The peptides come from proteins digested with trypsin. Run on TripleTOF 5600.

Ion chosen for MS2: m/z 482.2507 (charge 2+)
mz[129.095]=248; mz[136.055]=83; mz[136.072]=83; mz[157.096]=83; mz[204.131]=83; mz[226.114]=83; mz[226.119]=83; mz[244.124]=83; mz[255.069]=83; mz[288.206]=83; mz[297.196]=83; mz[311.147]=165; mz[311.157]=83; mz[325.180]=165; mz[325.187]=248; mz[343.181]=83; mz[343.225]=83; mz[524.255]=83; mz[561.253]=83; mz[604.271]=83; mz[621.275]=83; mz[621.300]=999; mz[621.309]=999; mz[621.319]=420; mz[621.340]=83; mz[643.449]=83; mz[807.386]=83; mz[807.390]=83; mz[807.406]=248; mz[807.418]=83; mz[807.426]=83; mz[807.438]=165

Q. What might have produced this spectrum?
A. GVSVPGYER, near certain

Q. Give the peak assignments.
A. 157.096 is b2+, 226.119 is b3-H2O+, 244.124 is b3+, 311.157 is y5++, 325.187 is b4-H2O+, 524.255 is y4+, 604.271 is y5-NH3+, 621.300 is y5+, 807.406 is y7+